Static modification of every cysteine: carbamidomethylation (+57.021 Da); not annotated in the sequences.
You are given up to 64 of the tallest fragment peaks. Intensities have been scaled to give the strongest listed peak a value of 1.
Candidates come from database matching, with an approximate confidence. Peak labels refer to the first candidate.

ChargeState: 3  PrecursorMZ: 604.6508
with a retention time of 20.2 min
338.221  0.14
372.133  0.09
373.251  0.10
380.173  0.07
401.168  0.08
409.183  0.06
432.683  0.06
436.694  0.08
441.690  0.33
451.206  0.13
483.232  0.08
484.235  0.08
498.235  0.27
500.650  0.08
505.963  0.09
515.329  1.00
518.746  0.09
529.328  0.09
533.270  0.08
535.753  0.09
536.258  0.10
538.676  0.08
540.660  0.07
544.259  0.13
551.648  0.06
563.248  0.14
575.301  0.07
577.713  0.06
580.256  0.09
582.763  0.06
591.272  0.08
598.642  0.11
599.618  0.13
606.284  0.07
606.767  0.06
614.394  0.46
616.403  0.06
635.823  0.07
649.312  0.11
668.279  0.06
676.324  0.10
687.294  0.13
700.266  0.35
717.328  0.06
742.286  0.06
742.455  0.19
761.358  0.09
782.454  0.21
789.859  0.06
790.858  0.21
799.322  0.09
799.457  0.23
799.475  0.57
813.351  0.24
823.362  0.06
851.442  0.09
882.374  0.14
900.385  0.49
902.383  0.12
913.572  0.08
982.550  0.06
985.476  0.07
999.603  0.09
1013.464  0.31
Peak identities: 372.133 -> internal-PCN; 373.251 -> y3; 515.329 -> y5; 598.642 -> prec-H2O+++; 614.394 -> y6; 700.266 -> b7; 742.455 -> y7; 782.454 -> y8-NH3; 799.475 -> y8; 813.351 -> b8; 882.374 -> b9-H2O; 900.385 -> b9; 982.550 -> y10-NH3; 985.476 -> a10; 999.603 -> y10; 1013.464 -> b10
Top hit: VPCNDGGISLGQVAAVVR
Confidence: 90%
Modifications: only the fixed ones
Molecular formula: C76H130N24O25S
Monoisotopic mass: 1810.9360 Da
Matched intensity: 48%
Backbone bonds with an ion: 8 of 17
From protein: Carbamoyltransferase (Amuc_1399, B2UKV0)

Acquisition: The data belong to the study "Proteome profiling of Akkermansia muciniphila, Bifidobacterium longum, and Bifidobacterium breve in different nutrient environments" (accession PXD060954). The sample is from Akkermansia muciniphila ATCC BAA-835. Conditions of this sample: strain: ATCC BAA-835; treatment: monoculture; medium: BHI base medium; material: cell pellet; time: 24 h. Digestion protease: trypsin. The data come from timsTOF Pro.